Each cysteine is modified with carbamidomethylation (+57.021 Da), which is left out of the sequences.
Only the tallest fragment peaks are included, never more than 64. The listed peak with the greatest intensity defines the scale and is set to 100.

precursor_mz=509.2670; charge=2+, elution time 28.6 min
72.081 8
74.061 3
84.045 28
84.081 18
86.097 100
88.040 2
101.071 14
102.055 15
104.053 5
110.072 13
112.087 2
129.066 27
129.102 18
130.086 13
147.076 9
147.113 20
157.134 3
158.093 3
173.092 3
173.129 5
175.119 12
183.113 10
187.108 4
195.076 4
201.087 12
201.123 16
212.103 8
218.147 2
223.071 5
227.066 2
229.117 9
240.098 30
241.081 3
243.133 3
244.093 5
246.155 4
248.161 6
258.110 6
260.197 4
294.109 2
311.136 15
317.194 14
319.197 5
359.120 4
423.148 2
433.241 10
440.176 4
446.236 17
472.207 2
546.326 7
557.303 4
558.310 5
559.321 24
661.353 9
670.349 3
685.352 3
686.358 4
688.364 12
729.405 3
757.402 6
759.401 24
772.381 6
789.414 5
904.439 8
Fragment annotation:
175.12  y1 +R
246.16  y2 +A
317.19  y3 +A
446.24  y4 +E
559.32  y5 +L
688.36  y6 +E
789.41  y7 +T
904.44  y8 +D
229.12  b2 +ID
158.09  y1-NH3
670.35  y6-H2O
201.12  a2
74.06  Imm-T
84.05  Imm-E-H2O
86.10  Imm-L/I
88.04  Imm-D
102.06  Imm-E
112.09  Imm-R-NH3
Top hit: IDTELEAAR
Assignment confidence: 0.99
Error: +5.5 ppm
Intensity explained: 43%
Backbone bonds with an ion: 8 of 8
Stretches of unproven order: none
Likely co-fragmented peptide: LDQDINATK/2 at m/z 509.26, with y1 147.11, y2 248.16, y3 319.20, y4 433.24, b4 472.21, y5 546.33, y6 661.35

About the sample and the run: Sample species: Homo sapiens. Recorded for this sample: material: cell line; strain: JHOS2. Peptide fragmentation: HCD.